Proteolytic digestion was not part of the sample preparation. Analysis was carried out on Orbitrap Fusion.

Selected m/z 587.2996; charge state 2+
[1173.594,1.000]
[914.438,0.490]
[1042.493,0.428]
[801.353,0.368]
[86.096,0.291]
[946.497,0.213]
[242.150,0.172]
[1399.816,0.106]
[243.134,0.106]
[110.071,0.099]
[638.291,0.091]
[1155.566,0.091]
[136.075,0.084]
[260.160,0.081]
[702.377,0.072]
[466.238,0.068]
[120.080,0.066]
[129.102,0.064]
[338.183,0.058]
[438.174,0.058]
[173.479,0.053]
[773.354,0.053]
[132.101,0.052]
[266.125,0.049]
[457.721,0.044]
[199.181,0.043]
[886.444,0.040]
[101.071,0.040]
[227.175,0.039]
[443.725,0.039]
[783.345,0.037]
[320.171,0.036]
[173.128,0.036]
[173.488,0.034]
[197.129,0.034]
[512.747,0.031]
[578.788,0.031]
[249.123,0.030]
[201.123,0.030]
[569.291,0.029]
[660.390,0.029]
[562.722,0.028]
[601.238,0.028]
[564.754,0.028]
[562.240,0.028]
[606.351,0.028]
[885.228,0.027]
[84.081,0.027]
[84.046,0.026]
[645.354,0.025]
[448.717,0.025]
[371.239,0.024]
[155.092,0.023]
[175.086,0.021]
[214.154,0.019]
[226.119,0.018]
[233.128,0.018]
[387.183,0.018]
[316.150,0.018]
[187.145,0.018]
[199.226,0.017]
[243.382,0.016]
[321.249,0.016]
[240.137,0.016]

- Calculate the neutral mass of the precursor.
  It comes to 1172.585 Da, via (m/z − 1.00728) × 2.

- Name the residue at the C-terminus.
  Residue: leucine or isoleucine (L/I).

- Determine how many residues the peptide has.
  Residue count: 10.

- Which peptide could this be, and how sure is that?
  #1 SIHQGDYIQL - high

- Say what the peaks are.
  86.10 imm L/I; 101.07 imm Q; 110.07 imm H; 132.10 y1; 136.08 imm Y; 173.13 a2; 201.12 b2; 242.15 y2-H2O; 243.13 y2-NH3; 260.16 y2; 266.13 HQ internal; 320.17 b3-H2O; 338.18 b3; 438.17 HQGD internal; 448.72 b8-H2O²⁺; 457.72 b8²⁺; 466.24 b4; 512.75 b9-H2O²⁺; 578.79 prec-NH3²⁺; 638.29 b6; 773.35 a7; 783.35 b7-H2O; 801.35 b7; 886.44 a8; 914.44 b8; 1042.49 b9; 1173.59 prec

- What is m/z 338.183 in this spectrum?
  For m/z 338.183, the assignment is b3: the first 3 residues (SIH), charge 1+.

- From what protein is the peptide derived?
  E3 ubiquitin-protein ligase RNF8 (RNF8, O76064), residues 99 to 108.

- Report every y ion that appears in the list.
  y1 and y2.

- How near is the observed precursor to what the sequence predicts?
  The m/z calculates to 587.2986, so the error is +1.8 ppm.